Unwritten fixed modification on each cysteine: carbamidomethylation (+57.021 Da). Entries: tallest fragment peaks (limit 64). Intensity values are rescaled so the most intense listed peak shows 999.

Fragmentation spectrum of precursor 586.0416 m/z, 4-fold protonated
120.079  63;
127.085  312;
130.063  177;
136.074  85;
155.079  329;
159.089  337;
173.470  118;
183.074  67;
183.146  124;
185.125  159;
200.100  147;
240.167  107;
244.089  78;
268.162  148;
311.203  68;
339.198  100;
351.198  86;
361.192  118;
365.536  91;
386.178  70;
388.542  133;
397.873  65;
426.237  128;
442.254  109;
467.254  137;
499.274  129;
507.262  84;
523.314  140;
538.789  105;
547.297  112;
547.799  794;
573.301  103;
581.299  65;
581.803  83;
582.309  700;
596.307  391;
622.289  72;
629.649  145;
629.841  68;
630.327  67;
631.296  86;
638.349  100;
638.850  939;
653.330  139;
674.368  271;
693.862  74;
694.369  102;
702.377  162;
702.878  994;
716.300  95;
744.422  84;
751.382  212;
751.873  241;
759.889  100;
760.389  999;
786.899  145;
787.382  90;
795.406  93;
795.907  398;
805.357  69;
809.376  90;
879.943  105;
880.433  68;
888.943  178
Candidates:
#1 GPIAQWADGAIS(ph)PNGHR(+10)PQLR(+10) - 99%
Backbone bonds with an ion: 13 of 20
Peak identities:
- y1, 185.125
- y4, 523.314
- y7++, 442.254
- y8++, 499.274
- y9++, 547.799
- y9+++, 365.536
- y10++, 631.296
- y13++, 751.873
- y14++, 809.376
- b2, 155.079
- b3, 268.162
- b4, 339.198
- b5, 467.254
- b6, 653.330
- y10-H3PO4++, 582.309
- y10-H2O++, 622.289
- y11-H3PO4++, 638.850
- y12-H3PO4++, 674.368
- y13-H3PO4++, 702.878
- y14-H3PO4++, 760.389
- y15-H3PO4++, 795.907
- y16-H3PO4++, 888.943
- a2, 127.085
- a3, 240.167
- a4, 311.203
- internal AQ, 200.100
- internal ADG, 244.089
- internal GHR(+10), 361.192
- internal AQW, 386.178
- internal PIAQW, 596.307
- imm(W), 159.089

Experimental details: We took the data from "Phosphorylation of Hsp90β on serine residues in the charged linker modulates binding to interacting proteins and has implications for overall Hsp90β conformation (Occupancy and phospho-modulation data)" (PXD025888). The sample was obtained from Homo sapiens. Data acquired on Orbitrap Fusion.